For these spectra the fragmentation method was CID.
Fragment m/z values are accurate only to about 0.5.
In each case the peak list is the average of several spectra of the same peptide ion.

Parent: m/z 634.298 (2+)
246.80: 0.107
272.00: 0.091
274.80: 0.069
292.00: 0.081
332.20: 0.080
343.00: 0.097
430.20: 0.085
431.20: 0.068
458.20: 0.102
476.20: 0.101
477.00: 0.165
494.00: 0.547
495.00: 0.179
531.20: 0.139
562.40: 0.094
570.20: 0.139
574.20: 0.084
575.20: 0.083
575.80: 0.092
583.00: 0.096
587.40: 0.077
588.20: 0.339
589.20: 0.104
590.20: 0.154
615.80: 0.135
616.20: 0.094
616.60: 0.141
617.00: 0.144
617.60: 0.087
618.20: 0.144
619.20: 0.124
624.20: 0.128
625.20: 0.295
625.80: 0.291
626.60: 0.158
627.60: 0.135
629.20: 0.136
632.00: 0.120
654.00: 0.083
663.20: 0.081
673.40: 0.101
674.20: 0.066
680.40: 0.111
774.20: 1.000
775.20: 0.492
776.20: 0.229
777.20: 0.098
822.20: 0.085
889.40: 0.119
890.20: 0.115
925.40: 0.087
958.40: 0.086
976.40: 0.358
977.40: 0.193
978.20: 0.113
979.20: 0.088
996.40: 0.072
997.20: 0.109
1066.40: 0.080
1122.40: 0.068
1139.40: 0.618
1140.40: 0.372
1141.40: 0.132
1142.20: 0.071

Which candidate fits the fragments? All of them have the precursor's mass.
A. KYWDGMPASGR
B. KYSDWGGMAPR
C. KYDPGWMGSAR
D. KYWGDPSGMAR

Candidate B, KYSDWGGMAPR.

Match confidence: 99%
Peak annotations:
y2	272.00
y3	343.00
y5	531.20
y6	588.20
y7	774.20
y8	889.40
y9	976.40
y10	1139.40
b2	292.00
b4	494.00
b8	925.40
b9	996.40
y10-NH3	1122.40
b4-H2O	476.20
b5-NH3	663.20
y10++ or y6-H2O	570.20
p-H2O++	625.20
b4 13C	495.00
y6 13C	589.20
y7 13C	775.20
y9 13C	977.40
y10 13C	1140.40